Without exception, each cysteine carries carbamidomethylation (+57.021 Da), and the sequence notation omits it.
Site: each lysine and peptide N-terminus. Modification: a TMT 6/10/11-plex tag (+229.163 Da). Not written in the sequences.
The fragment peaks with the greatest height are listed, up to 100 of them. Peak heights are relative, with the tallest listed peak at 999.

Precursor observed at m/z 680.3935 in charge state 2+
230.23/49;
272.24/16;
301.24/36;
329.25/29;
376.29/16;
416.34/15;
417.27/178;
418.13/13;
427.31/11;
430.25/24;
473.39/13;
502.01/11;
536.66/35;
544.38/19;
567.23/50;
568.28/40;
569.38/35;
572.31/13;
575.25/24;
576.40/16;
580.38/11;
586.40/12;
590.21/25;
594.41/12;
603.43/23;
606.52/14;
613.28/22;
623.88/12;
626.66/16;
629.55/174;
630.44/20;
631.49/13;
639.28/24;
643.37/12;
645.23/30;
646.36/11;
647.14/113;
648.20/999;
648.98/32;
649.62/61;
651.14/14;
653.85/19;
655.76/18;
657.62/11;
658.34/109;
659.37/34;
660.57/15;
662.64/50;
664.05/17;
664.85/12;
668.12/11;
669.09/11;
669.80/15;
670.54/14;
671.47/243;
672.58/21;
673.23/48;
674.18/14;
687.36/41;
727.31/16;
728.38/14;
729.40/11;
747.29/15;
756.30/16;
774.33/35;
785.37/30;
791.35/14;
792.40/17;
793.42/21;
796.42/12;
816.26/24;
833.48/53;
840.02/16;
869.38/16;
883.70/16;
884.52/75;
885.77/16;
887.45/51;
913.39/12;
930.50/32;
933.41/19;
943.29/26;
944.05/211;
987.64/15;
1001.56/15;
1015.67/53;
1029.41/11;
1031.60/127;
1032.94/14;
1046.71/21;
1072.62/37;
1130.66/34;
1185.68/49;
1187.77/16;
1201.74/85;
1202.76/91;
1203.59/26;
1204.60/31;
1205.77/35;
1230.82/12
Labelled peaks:
687.36,y6
930.50,y8
1031.60,y9
329.25,b1
430.25,b2
673.23,b4
774.33,b5
887.45,b6
1015.67,b7
1072.62,b8
1185.68,b9
301.24,a1
671.47,precursor-H2O++
674.18,b4 iso1
Ranked matches: {"VTNETIQGIR": "confident"}
Molecular formula: C55[13C]4H103N16[15N]O19
Calculated monoisotopic mass: 1358.7721 Da
Mass error: +0.3 ppm
Matched intensity: 18%
Backbone bonds with an ion: 8 of 9
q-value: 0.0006
Protein: Multidrug resistance-associated protein (PAPYR_10096, A0ABQ8UDV7)

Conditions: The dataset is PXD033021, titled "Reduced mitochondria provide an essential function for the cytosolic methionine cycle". Sample organism: Paratrimastix pyriformis. Protein cleavage by trypsin. Spectra from Orbitrap Fusion, fragmentation method CID. Fragments were measured at unit resolution, so match them within 0.5 m/z.